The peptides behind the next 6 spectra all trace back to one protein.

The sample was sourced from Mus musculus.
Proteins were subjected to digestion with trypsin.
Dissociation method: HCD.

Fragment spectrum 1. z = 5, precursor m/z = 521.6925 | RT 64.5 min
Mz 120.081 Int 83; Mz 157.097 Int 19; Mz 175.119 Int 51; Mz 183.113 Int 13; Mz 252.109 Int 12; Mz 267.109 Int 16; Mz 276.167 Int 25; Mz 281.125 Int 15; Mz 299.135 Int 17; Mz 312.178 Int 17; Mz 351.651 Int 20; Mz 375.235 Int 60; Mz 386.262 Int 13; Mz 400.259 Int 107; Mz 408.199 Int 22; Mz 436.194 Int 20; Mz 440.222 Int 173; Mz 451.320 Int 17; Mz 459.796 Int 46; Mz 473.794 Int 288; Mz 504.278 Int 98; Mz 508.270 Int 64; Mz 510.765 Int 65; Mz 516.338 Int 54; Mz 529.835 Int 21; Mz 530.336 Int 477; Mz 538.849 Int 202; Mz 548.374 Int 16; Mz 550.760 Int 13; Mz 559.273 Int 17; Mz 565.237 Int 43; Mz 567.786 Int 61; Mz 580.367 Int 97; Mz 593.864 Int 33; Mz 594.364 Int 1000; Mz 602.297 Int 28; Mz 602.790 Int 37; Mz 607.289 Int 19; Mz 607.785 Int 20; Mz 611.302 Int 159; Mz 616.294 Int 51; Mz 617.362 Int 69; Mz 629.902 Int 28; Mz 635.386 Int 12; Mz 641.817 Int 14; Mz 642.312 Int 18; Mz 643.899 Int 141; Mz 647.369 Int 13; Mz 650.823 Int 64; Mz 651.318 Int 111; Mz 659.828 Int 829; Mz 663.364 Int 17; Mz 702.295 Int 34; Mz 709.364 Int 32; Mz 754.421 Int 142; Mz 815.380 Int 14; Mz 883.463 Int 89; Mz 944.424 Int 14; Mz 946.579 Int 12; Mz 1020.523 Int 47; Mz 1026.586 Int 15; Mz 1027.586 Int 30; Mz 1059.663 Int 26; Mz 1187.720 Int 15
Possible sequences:
  [+304.2071]-RLPQFLQVPSNHEHIEVTR	99%
Ion assignments:
* 175.12 = y1 +R
* 276.17 = y2 +T
* 375.24 = y3 +V
* 504.28 = y4 +E
* 617.36 = y5 +I
* 754.42 = y6 +H
* 883.46 = y7 +E
* 1020.52 = y8 +H
* 510.77 = y8++
* 567.79 = y9++ +N
* 611.30 = y10++ +S
* 659.83 = y11++ +P
* 440.22 = y11+++
* 709.36 = y12++ +V
* 400.26 = b4++
* 946.58 = b5 +F
* 473.79 = b5++
* 1059.66 = b6 +L
* 530.34 = b6++
* 1187.72 = b7 +Q
* 594.36 = b7++
* 643.90 = b8++ +V
* 663.36 = b14+++
* 559.27 = y9-NH3++
* 602.30 = y10-H2O++
* 602.79 = y10-NH3++
* 650.82 = y11-H2O++
* 651.32 = y11-NH3++
* 635.39 = b8-NH3++
* 252.11 = int(NH)
* 267.11 = int(HE)
* 281.13 = int(PSN-H2O)
* 299.14 = int(PSN)
* 436.19 = int(PSNH)
* 565.24 = int(PSNHE)
* 702.30 = int(PSNHEH)
* 120.08 = imm F

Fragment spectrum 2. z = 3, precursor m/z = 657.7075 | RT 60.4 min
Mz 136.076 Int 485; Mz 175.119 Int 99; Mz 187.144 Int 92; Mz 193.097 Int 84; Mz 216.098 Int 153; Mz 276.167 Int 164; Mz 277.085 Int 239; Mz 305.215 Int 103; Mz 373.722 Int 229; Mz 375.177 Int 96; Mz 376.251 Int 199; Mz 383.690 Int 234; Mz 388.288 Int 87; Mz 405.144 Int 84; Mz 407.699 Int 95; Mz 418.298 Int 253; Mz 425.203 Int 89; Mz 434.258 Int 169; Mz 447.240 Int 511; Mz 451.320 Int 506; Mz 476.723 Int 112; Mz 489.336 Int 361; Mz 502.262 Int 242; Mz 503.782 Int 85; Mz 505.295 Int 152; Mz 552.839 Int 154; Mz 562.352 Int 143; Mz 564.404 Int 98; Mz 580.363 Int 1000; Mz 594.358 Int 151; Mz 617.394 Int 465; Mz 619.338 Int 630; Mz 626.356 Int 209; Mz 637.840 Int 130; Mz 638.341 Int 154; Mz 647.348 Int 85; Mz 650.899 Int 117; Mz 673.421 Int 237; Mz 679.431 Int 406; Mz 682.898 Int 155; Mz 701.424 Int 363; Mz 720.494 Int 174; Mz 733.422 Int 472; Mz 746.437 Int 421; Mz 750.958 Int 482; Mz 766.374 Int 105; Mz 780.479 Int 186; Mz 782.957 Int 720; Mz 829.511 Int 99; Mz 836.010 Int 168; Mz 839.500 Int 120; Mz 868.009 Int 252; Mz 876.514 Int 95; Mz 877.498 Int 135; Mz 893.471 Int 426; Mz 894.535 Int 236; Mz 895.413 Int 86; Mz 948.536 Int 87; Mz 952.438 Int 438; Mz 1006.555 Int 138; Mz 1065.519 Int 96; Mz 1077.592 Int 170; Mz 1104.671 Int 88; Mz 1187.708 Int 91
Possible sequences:
  [+304.2071]-ALQEM[+15.9949]LANTVEK[+304.2071]	99%
Ion assignments:
* 451.32 = y1 +K[+304.2071]
* 580.36 = y2 +E
* 679.43 = y3 +V
* 780.48 = y4 +T
* 376.25 = b1 +[+304.2071]-A
* 489.34 = b2 +L
* 617.39 = b3 +Q
* 746.44 = b4 +E
* 893.47 = b5 +M[+15.9949]
* 1006.56 = b6 +L
* 1077.59 = b7 +A
* 562.35 = y2-H2O
* 876.51 = y5-H2O
* 877.50 = y5-NH3
* 948.54 = y6-NH3
* 405.14 = int(QEM[+15.9949])
* 305.22 = cleaved tag

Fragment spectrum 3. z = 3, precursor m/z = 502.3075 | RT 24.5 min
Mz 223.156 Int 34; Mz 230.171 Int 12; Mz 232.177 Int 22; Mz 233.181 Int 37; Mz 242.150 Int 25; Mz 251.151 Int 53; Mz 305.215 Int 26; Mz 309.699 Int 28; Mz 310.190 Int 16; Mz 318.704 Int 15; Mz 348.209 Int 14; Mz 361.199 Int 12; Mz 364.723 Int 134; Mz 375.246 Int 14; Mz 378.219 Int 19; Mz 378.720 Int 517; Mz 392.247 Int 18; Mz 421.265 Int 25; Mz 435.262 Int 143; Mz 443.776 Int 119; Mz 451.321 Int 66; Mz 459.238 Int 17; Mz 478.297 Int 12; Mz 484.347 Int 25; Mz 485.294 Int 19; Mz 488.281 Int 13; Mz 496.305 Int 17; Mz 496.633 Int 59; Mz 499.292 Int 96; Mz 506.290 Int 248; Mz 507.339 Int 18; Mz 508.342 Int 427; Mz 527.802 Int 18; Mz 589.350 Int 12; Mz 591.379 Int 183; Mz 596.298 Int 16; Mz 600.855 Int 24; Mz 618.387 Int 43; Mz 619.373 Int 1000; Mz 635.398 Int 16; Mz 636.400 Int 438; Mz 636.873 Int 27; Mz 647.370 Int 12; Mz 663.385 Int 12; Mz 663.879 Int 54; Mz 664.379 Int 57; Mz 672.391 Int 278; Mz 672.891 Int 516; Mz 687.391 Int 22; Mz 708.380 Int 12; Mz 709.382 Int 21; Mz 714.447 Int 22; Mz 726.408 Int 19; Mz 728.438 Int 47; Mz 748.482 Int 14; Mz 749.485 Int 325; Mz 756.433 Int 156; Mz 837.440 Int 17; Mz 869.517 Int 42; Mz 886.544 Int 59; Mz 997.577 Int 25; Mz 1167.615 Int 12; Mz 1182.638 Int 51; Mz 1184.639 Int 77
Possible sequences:
  [+304.2071]-SNIHLQGK[+304.2071]	99%
Ion assignments:
* 451.32 = y1 +K[+304.2071]
* 508.34 = y2 +G
* 636.40 = y3 +Q
* 318.70 = y3++
* 749.49 = y4 +L
* 375.25 = y4++
* 886.54 = y5 +H
* 443.78 = y5++
* 392.25 = b1 +[+304.2071]-S
* 506.29 = b2 +N
* 619.37 = b3 +I
* 756.43 = b4 +H
* 378.72 = b4++
* 869.52 = b5 +L
* 435.26 = b5++
* 997.58 = b6 +Q
* 499.29 = b6++
* 527.80 = b7++ +G
* 618.39 = y3-H2O
* 310.19 = y3-NH3++
* 488.28 = b2-H2O
* 478.30 = a2
* 591.38 = a3
* 728.44 = a4
* 496.31 = precursor-H2O+++
* 496.63 = precursor-NH3+++
* 223.16 = int(IH-CO)
* 242.15 = int(LQ)
* 251.15 = int(IH)
* 305.22 = cleaved tag

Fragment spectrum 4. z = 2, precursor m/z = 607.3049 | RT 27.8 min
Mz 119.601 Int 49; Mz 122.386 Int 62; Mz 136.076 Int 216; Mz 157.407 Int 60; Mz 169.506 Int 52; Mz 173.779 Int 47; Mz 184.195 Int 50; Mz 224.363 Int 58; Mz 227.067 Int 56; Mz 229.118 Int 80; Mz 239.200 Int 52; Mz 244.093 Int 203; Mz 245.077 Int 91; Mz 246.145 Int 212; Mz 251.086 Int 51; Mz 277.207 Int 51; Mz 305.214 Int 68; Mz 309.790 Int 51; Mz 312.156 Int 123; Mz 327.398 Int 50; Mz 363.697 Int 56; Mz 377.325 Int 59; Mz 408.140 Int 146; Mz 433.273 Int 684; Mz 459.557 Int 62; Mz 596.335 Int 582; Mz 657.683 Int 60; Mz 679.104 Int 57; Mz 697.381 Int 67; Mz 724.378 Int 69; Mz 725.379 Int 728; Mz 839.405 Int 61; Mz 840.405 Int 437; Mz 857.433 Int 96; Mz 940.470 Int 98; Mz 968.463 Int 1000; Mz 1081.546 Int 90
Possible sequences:
  [+304.2071]-QYEDQLN	99%
Ion assignments:
* 246.15 = y2 +LN
* 433.27 = b1 +[+304.2071]-Q
* 596.34 = b2 +Y
* 725.38 = b3 +E
* 840.41 = b4 +D
* 968.46 = b5 +Q
* 1081.55 = b6 +L
* 229.12 = y2-NH3
* 697.38 = a3
* 940.47 = a5
* 227.07 = int(ED-H2O)
* 244.09 = int(DQ)
* 245.08 = int(ED)
* 408.14 = int(YED)
* 136.08 = imm Y
* 305.21 = cleaved tag

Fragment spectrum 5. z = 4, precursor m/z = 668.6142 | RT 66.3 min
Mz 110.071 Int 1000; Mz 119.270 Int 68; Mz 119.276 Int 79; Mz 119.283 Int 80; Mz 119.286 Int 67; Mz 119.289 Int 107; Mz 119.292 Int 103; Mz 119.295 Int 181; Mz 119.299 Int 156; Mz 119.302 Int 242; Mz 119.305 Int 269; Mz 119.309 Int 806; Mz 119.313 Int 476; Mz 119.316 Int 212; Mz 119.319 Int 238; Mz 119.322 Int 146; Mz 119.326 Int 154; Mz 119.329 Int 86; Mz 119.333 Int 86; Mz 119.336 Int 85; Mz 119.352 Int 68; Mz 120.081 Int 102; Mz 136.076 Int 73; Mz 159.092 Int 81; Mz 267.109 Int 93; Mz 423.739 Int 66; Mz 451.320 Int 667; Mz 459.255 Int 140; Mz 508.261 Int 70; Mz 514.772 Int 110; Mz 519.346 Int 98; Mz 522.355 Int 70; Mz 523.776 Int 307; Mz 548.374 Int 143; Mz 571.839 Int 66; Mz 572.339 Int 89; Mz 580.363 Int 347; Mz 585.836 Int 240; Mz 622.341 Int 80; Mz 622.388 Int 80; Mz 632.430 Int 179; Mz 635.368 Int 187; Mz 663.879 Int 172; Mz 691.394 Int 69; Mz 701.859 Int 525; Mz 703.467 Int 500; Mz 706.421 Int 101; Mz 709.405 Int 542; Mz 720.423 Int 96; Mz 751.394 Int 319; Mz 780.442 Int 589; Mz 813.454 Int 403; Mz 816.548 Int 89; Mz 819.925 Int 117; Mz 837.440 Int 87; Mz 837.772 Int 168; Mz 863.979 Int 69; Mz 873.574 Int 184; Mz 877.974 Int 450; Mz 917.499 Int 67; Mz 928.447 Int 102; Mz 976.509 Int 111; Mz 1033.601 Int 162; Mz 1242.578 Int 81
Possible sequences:
  [+304.2071]-TLLALGC[+57.0215]HVGIADEHAEEK[+304.2071]	99%
Ion assignments:
* 451.32 = y1 +K[+304.2071]
* 580.36 = y2 +E
* 709.41 = y3 +E
* 780.44 = y4 +A
* 917.50 = y5 +H
* 459.26 = y5++
* 523.78 = y6++ +E
* 701.86 = y10++
* 751.39 = y11++ +V
* 819.93 = y12++ +H
* 928.45 = y14++ +GC[+57.0215]
* 519.35 = b2 +[+304.2071]-TL
* 632.43 = b3 +L
* 703.47 = b4 +A
* 816.55 = b5 +L
* 873.57 = b6 +G
* 1033.60 = b7 +C[+57.0215]
* 585.84 = b8++ +H
* 635.37 = b9++ +V
* 663.88 = b10++ +G
* 720.42 = b11++ +I
* 813.45 = b13++ +AD
* 877.97 = b14++ +E
* 691.39 = y3-H2O
* 514.77 = y6-H2O++
* 267.11 = int(EH)
* 110.07 = imm H

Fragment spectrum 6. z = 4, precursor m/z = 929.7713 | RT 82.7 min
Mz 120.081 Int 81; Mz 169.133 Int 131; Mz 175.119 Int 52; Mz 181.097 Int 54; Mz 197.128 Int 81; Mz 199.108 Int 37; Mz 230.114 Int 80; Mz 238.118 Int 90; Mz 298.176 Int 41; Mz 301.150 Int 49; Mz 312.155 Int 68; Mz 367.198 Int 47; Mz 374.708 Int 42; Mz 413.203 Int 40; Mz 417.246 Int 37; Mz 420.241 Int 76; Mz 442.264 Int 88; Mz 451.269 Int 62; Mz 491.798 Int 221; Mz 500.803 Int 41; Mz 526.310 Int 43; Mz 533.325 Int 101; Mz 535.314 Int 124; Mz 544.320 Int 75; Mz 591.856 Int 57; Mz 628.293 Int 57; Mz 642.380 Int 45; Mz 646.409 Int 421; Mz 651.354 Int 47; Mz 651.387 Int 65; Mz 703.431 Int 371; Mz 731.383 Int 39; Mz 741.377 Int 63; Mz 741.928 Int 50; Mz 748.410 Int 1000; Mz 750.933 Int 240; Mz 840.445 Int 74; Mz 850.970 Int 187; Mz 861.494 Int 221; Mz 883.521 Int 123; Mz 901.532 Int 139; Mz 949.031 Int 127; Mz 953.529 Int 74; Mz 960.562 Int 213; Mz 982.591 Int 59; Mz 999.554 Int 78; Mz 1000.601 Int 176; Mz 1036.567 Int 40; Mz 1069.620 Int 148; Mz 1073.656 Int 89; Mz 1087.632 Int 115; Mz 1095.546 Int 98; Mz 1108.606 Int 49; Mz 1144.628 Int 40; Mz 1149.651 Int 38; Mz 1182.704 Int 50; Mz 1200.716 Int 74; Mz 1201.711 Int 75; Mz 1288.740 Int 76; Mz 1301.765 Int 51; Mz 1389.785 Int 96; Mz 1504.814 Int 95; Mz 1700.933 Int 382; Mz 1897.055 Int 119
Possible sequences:
  [+304.2071]-DLLGPTVSLTQAAFTPVPVDTSQIVLPPHLER	99%
Ion assignments:
* 175.12 = y1 +R
* 417.25 = y3 +LE
* 651.35 = y5 +PH
* 748.41 = y6 +P
* 374.71 = y6++
* 861.49 = y7 +L
* 960.56 = y8 +V
* 1073.66 = y9 +I
* 1201.71 = y10 +Q
* 1288.74 = y11 +S
* 1389.79 = y12 +T
* 1504.81 = y13 +D
* 1700.93 = y15 +PV
* 850.97 = y15++
* 1897.06 = y17 +PV
* 949.03 = y17++
* 999.55 = y18++ +T
* 1108.61 = y20++ +AF
* 420.24 = b1 +[+304.2071]-D
* 533.33 = b2 +L
* 646.41 = b3 +L
* 703.43 = b4 +G
* 901.53 = b6 +PT
* 1000.60 = b7 +V
* 1087.63 = b8 +S
* 1200.72 = b9 +L
* 1301.77 = b10 +T
* 731.38 = y6-NH3
* 883.52 = b6-H2O
* 982.59 = b7-H2O
* 1069.62 = b8-H2O
* 1182.70 = b9-H2O
* 169.13 = int(PV-CO)
* 181.10 = int(PT-H2O)
* 197.13 = int(PV)
* 199.11 = int(PT)
* 230.11 = int(TQ)
* 298.18 = int(PTV)
* 301.15 = int(TQA)
* 312.16 = int(PVD)
* 413.20 = int(PVDT)
* 628.29 = int(PVDTSQ)
* 120.08 = imm F

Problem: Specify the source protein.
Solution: Ryanodine receptor 2 (Ryr2, E9Q401).